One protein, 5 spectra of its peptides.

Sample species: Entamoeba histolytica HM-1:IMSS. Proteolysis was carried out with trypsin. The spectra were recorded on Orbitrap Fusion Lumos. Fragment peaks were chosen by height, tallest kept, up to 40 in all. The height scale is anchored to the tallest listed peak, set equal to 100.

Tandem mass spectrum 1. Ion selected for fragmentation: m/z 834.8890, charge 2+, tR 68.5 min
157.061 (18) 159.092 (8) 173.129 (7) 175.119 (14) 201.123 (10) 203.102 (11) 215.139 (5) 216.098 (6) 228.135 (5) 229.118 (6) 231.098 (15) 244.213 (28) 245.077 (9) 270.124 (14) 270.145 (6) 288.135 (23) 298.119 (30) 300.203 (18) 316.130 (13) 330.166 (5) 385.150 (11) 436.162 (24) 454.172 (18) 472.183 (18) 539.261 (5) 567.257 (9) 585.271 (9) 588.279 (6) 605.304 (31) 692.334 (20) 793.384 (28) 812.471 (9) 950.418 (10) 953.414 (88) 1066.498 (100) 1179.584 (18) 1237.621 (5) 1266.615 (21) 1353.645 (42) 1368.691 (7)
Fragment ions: 175.119 (y1); 605.304 (y5); 692.334 (y6); 793.384 (y7); 953.414 (y8); 1066.498 (y9); 1179.584 (y10); 1266.615 (y11); 1353.645 (y12); 316.130 (b2); 588.279 (y5-17); 298.119 (b2-18); 385.150 (b3-18); 472.183 (b4-18); 585.271 (b5-18); 288.135 (a2); 173.129 (internal SI-28); 201.123 (internal SI); 159.092 (imm(W))
Peptide: EWSSIIC(+57.02)TSPGFER
Assignment confidence: confident, 99%
Next best: nothing close

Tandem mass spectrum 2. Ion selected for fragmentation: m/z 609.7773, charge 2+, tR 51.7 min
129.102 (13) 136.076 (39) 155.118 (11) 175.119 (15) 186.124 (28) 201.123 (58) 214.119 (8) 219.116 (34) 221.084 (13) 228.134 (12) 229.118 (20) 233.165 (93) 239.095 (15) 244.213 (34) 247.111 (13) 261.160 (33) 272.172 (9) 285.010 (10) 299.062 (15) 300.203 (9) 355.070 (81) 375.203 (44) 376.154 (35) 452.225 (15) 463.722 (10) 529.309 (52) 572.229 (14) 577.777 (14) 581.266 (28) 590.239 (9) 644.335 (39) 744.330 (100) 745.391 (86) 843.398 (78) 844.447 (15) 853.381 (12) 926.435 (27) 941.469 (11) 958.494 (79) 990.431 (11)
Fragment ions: 175.119 (y1); 452.225 (y3); 581.266 (y4); 744.330 (y5); 843.398 (y6); 990.431 (y7); 229.118 (b2); 376.154 (b3); 926.435 (y7-64); 201.123 (a2); 577.777 (parent-64^2+); 136.076 (imm(Y))
Peptide: DLM(+15.99)VYENYR
Assignment confidence: confident, 99%
Next best: nothing close

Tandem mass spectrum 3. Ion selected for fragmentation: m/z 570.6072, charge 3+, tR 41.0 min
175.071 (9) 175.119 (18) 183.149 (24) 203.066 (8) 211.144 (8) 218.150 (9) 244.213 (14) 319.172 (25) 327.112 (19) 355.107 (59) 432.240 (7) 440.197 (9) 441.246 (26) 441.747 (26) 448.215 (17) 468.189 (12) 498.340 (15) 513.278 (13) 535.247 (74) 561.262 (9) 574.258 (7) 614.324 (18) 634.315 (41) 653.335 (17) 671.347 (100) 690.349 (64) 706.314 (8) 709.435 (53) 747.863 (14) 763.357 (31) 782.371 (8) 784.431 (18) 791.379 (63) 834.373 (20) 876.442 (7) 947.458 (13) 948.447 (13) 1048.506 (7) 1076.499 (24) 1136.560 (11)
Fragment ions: 175.119 (y1); 319.172 (y3); 448.215 (y4); 535.247 (y5); 634.315 (y6); 763.357 (y7); 876.442 (y8); 1136.560 (y10); 690.349 (y12^2+); 747.863 (y13^2+); 791.379 (y14^2+); 574.258 (b6); 834.373 (b8); 947.458 (b9); 1076.499 (b10); 782.371 (y14-18^2+); 1048.506 (a10); 175.071 (internal SD-28); 203.066 (internal SD)
Peptide: GASDSRPYIEVSESGR
Assignment confidence: confident, 99%
Next best: nothing close

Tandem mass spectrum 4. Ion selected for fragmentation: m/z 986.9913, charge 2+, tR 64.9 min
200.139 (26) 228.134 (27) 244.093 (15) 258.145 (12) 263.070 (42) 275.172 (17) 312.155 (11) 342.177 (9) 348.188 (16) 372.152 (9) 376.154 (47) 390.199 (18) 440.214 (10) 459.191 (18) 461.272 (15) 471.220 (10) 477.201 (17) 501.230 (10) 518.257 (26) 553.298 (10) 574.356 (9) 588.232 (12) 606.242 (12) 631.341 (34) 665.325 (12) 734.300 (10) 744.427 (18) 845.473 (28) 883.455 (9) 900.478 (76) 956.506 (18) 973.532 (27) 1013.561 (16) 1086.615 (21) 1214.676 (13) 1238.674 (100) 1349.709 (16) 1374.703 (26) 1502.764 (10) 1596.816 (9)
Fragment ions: 275.172 (y2); 390.199 (y3); 518.257 (y4); 631.341 (y5); 744.427 (y6); 845.473 (y7); 973.532 (y8); 1086.615 (y9); 1214.676 (y10); 1374.703 (y11); 1502.764 (y12); 228.134 (b2); 342.177 (b3); 471.220 (b4); 258.145 (y2-17); 501.230 (y4-17); 956.506 (y8-17); 200.139 (a2); 244.093 (internal NE); 372.152 (internal NEQ)
Peptide: NLNEQC(+57.02)QIQTLLQDQK
Assignment confidence: confident, 99%
Next best: nothing close

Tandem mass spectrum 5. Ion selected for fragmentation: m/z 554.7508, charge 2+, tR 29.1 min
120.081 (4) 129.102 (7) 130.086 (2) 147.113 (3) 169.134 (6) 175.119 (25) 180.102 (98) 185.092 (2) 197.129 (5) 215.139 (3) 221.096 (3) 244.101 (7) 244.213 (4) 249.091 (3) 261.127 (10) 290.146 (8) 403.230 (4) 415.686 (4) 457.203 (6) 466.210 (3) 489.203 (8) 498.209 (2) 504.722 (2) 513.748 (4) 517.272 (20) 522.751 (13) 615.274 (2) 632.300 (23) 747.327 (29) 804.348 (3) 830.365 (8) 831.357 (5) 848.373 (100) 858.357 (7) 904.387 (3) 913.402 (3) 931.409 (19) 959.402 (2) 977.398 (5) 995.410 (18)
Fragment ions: 175.119 (y1); 290.146 (y2); 403.230 (y3); 517.272 (y4); 632.300 (y5); 747.327 (y6); 848.373 (y7); 995.410 (y8); 498.209 (y8^2+); 261.127 (b2); 615.274 (y5-17); 830.365 (y7-18); 415.686 (y7-18^2+); 931.409 (y8-64); 977.398 (y8-18); 466.210 (y8-64^2+); 489.203 (y8-18^2+); 197.129 (b2-64); 522.751 (parent-64^2+); 221.096 (internal M(+15.99)T-28); 249.091 (internal M(+15.99)T)
Peptide: IM(+15.99)TDDNIDR
Assignment confidence: confident, 99%
Next best: nothing close

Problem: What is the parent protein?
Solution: Uncharacterized protein (EHI_035980, C4M7F7).

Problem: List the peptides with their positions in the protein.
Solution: GASDSRPYIEVSESGR (180-195), DLMVYENYR (299-307), EWSSIICTSPGFER (396-409), IMTDDNIDR (505-513), NLNEQCQIQTLLQDQK (836-851).

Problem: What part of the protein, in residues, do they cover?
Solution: 7% (64 of 875 residues).